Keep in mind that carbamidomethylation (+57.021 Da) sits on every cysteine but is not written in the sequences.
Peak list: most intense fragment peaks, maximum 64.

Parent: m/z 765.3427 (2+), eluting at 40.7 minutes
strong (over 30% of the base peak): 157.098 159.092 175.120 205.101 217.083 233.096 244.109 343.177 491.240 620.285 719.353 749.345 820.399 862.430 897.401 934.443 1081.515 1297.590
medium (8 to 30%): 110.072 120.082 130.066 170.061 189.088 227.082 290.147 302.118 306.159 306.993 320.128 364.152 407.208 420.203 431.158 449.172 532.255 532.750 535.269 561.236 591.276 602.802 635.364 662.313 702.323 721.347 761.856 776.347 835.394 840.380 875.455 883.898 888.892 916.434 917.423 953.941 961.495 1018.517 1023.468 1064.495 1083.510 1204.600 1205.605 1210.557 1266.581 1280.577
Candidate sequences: {"TMSEFNTVEANMR": "99%"}
Mods: none; Molecular formula: C62H100N18O23S2; Theoretical neutral mass: 1528.6650 Da; Cleavages seen: 11 of 12; Protein: Glutamate--cysteine ligase catalytic subunit (GCLC, P48506); Protein positions: 113-125; Organism: Homo sapiens; Precursor neutral mass: 1528.671 Da
Labelled peaks: 120.082 F immonium | 175.120 y1 | 189.088 int. SE-CO | 205.101 a2 | 217.083 int. SE | 233.096 b2 | 302.118 b3-H2O | 306.159 y2 | 320.128 b3 | 364.152 int. SEF | 420.203 y3 | 431.158 b4-H2O | 449.172 b4 | 491.240 y4 | 532.255 y9-H2O^2 | 532.750 y9-NH3^2 | 620.285 y5 | 702.323 y6-NH3 | 719.353 y6 | 820.399 y7 | 916.434 y8-H2O | 917.423 y8-NH3 | 934.443 y8 | 1064.495 y9-NH3 | 1081.515 y9 | 1210.557 y10 | 1297.590 y11

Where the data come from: The biological material was derived from Homo sapiens. Peptides were fragmented with HCD.